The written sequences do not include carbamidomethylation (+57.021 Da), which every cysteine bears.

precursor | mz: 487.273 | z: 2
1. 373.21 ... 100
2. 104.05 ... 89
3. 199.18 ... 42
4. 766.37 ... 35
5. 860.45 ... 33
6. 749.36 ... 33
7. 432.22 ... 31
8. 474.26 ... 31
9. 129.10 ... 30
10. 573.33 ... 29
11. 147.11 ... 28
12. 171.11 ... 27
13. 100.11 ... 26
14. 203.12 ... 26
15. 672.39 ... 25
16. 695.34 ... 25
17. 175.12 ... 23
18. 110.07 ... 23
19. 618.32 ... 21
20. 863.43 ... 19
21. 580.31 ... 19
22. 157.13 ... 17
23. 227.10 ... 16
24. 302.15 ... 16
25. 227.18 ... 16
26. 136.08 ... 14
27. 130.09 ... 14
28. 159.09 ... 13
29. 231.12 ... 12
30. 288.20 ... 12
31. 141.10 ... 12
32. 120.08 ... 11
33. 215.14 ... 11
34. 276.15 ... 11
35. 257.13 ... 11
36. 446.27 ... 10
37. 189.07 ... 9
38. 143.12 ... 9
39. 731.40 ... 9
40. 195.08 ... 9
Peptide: LGMVVTPEK
Match confidence: 99%
Modified residues: none
Molecular formula: C43H76N10O13S
Organism: Chlamydomonas reinhardtii
Peak annotations: 373.21 -> y3, 104.05 -> immonium M, 860.45 -> y8, 474.26 -> y4, 129.10 -> y1-H2O, 573.33 -> y5, 147.11 -> y1, 171.11 -> b2, 203.12 -> internal-MV-CO, 672.39 -> y6, 227.10 -> internal-PE, 302.15 -> b3, 130.09 -> y1-NH3, 231.12 -> internal-MV, 276.15 -> y2, 189.07 -> internal-GM, 143.12 -> a2

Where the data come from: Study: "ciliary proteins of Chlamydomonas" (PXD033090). Biological source: Chlamydomonas reinhardtii. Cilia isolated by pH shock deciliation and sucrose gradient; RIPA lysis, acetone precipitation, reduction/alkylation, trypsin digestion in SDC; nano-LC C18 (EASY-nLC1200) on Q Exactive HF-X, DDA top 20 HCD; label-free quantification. The sample: strain: 21gr (CC-1690, mt+); genotype: wild type; material: cilia. The proteins had been digested by trypsin. For these spectra the fragmentation method was HCD.